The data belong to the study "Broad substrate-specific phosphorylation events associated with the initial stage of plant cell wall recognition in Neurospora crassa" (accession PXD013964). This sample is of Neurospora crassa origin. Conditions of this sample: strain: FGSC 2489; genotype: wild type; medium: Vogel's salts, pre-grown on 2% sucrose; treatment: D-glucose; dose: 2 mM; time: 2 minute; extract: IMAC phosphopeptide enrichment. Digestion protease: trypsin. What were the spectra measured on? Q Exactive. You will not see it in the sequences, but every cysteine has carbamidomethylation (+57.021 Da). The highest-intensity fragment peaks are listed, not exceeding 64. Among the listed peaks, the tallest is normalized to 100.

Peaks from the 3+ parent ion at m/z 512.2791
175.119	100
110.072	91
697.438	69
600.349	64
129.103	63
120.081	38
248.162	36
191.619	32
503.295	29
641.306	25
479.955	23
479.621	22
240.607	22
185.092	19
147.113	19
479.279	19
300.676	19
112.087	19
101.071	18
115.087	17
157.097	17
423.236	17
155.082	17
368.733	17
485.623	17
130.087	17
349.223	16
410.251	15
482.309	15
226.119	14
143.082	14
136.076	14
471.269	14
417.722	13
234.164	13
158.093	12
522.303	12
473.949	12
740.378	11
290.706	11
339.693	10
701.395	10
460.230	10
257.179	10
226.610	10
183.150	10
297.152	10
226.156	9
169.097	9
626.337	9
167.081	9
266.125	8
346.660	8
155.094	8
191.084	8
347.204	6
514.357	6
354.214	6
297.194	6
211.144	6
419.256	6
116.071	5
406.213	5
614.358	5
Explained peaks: 101.07 -> imm Q | 112.09 -> imm R-NH3 | 158.09 -> y1-NH3 | 175.12 -> y1 | 191.62 -> b3-H3PO4++ | 240.61 -> b3++ | 248.16 -> b4-H3PO4++ | 297.15 -> b4++ | 300.68 -> y6++ | 347.20 -> y3 | 368.73 -> b6-H3PO4++ | 417.72 -> b6++ | 419.26 -> b7-H3PO4++ | 479.62 -> p-H3PO4+++ | 479.96 -> p-H3PO4+++ isotope | 503.30 -> y5 | 600.35 -> y6 | 701.40 -> y7
Candidate peptides:
  RRS[Phospho]ILQTPGVATR: 0.99
Chemical formula: C61H112N23O21P
Intensity explained: 37%
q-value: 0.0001
Protein's organism: Neurospora crassa
Precursor neutral mass: 1533.815 Da
Residues whose order the peaks leave open: R1-S3, L5-Q6, G9-V10, A11-T12